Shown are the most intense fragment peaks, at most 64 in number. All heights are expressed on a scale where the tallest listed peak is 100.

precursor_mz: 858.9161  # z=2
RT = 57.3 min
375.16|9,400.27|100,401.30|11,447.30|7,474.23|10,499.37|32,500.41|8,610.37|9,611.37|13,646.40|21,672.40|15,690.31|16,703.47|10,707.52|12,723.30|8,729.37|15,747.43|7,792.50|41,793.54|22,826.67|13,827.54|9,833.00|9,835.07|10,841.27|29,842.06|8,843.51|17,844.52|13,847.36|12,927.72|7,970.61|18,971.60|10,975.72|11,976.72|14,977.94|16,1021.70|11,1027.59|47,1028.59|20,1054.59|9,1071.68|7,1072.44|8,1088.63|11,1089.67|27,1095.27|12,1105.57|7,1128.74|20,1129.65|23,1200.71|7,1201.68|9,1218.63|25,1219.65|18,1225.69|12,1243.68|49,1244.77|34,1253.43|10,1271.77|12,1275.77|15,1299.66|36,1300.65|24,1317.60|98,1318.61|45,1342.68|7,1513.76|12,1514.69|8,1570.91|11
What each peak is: 400.27 y4; 499.37 y5 +V; 646.40 y6 +M[Oxidation]; 970.61 y9 +NPL; 1027.59 y10 +G; 1128.74 y11 +T; 1243.68 y12 +D; 1342.68 y13 +V; 707.52 y14^2+ +A; 375.16 b4; 474.23 b5 +V; 690.31 b7 +DT; 747.43 b8 +G; 1071.68 b11 +NPL; 1218.63 b12 +M[Oxidation]; 1317.60 b13 +V; 1513.76 b15 +PV; 1570.91 b16 +G; 1225.69 y12-H2O; 729.37 b8-H2O; 1200.71 b12-H2O; 1299.66 b13-H2O; 401.30 y4 M+1; 500.41 y5 M+1; 971.60 y9 M+1; 1028.59 y10 M+1; 1219.65 b12 M+1; 1244.77 y12 M+1; 1300.65 b13-H2O M+1; 1318.61 b13 M+1; 1514.69 b15 M+1
Best match: GMDAVDTGNPLM[Oxidation]VPVGK
Probability correct: 0.99
Theoretical neutral mass: 1715.8222 Da
Error: -2.7 ppm
Intensity explained: 62%
Bonds covered: 11 of 16
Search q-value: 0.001

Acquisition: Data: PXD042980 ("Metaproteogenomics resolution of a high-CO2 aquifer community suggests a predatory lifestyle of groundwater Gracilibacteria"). Filter protein extraction (SDS, sonication, TCA precipitation), SDS-PAGE with ten gel slices per lane, in-gel trypsin digestion; C18 nanoLC (82 min gradient) on LTQ Orbitrap Elite, CID top 20 DDA. Sample conditions: organism: groundwater microbial community; material: filtered groundwater biomass; setting: high-CO2 cold-water geyser groundwater; extract: SDS protein extract, in-gel tryptic digest. Digestion of the proteins employed trypsin. How were the spectra acquired? On LTQ Orbitrap Elite, using CID. Fragment tolerance: 0.5 m/z.